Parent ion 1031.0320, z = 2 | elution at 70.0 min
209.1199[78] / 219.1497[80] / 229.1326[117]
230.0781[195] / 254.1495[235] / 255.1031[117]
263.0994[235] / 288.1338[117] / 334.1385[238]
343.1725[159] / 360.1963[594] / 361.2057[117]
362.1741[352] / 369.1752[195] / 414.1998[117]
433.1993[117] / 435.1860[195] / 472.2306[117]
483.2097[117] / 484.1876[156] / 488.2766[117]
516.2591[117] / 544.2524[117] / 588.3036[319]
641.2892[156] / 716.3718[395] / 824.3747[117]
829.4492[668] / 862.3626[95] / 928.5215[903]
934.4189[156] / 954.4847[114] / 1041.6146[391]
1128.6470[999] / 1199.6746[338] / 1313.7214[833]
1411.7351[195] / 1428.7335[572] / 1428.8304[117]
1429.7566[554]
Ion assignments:
y3 360.1963
y5 588.3036
y6 716.3718
y7 829.4492
y8 928.5215
y9 1041.6146
y10 1128.6470
y11 1199.6746
y12 1313.7214
y13 1428.7335
b3 362.1741
y3-NH3 343.1725
y13-NH3 1411.7351
b2-H2O 229.1326
a2 219.1497
int(DN) 230.0781
int(FDA) 334.1385
int(IDNA) 414.1998
int(FDAT) 435.1860
Proposed peptides:
1. VFDATVDNASIVLQIDNAR, probability 99%
Mods: none | Chemical formula: C89H145N25O31 | Precursor mass error: -2.1 ppm | Cleavages seen: 11 of 18 | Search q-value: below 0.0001 | Measured neutral mass: 2060.049 Da

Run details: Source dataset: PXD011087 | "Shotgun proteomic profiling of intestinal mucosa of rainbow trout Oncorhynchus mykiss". The sample derives from Oncorhynchus mykiss. Experimental condition: material: posterior intestinal mucosa; treatment: mock exposure (sterile tryptic soya broth); time: 3 days post exposure; extract: FASP tryptic digest. Protease used: trypsin. Mass spectrometer: TripleTOF 5600.